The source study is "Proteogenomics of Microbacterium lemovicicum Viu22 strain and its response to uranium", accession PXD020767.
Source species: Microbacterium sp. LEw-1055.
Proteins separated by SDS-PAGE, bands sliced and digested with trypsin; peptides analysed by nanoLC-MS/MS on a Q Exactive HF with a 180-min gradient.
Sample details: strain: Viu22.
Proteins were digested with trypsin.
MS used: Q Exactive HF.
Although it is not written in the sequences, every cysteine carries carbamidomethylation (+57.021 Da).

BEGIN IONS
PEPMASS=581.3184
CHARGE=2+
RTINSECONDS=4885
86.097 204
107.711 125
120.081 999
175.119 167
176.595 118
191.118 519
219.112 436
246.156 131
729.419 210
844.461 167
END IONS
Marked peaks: imm(L/I) 86.10, imm(F) 120.08, y1 175.12, a2 191.12, b2 219.11, y2 246.16, y7 729.42, y8 844.46
Assignment: FAVDGLLAEAR (99%)
Chemical formula: C52H84N14O16; Theoretical neutral mass: 1160.6190 Da; Precursor error: +2.8 ppm; Explained intensity: 92%; Bond coverage: 5 of 10; Observed mass: 1160.622 Da; Order not shown by the fragments: F1-A2, G5-E9